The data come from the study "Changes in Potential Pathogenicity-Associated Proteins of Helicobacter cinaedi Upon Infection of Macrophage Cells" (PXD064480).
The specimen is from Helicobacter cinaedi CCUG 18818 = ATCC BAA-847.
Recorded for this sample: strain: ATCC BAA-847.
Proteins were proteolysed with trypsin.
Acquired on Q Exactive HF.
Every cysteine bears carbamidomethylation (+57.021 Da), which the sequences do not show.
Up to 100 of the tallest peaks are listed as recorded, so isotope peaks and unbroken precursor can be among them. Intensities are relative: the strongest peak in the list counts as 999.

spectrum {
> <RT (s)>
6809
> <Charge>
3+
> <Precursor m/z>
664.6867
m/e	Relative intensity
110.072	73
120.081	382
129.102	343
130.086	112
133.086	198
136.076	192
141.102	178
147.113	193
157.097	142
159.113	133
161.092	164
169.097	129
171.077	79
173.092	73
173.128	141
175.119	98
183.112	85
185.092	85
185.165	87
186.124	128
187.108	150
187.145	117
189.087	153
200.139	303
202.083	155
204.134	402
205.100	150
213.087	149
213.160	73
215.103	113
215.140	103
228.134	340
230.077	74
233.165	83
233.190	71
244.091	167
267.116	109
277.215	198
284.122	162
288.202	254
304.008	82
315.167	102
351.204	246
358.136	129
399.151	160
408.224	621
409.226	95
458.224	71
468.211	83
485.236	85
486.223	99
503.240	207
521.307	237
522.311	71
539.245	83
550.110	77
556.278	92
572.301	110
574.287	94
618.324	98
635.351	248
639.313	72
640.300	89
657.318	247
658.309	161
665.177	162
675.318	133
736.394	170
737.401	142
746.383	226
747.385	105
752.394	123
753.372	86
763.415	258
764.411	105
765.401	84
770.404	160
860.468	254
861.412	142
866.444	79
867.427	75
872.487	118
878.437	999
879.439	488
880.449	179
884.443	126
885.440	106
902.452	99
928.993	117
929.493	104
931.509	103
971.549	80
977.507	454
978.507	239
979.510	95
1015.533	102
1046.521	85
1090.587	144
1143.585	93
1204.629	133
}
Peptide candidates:
1. TSSNLATINLVDQNLGFGK, probability 0.99
Mods: none
Formula: C86H142N24O30
Calculated monoisotopic mass: 1991.0324 Da
Precursor mass error: +3.0 ppm
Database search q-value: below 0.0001
Precursor neutral mass: 1991.038 Da
Fragment assignments: 120.08 [immonium F], 129.10 [y1-H2O], 130.09 [y1-NH3], 147.11 [y1], 161.09 [a2], 171.08 [b2-H2O], 173.09 [internal AT], 185.17 [internal LV-CO], 186.12 [y2-H2O], 187.11 [y2-NH3], 187.15 [internal TI-CO], 189.09 [b2], 200.14 [internal NL-CO], 202.08 [internal SN], 204.13 [y2], 213.16 [internal LV], 215.10 [internal VD], 215.14 [internal TI], 228.13 [internal NL], 244.09 [internal DQ], 315.17 [internal SNL], 351.20 [y3], 358.14 [internal DQN], 408.22 [y4], 409.23 [y4 iso1], 485.24 [b5-H2O], 486.22 [b5-NH3], 503.24 [b5], 521.31 [y5], 522.31 [y5 iso1], 556.28 [b6-H2O], 574.29 [b6], 618.32 [y6-NH3], 635.35 [y6], 657.32 [b7-H2O], 658.31 [b7-NH3], 736.39 [y14-H2O²⁺], 746.38 [y7-NH3], 747.39 [y7-NH3 iso1], 763.42 [y7], 770.40 [b8-H2O], 861.41 [y8-NH3], 878.44 [y8], 879.44 [y8 iso1], 880.45 [y8 iso2], 884.44 [b9-H2O], 885.44 [b9-H2O iso1], 902.45 [b9], 977.51 [y9], 978.51 [y9 iso1], 979.51 [y9 iso2], 1015.53 [b10], 1090.59 [y10], 1204.63 [y11]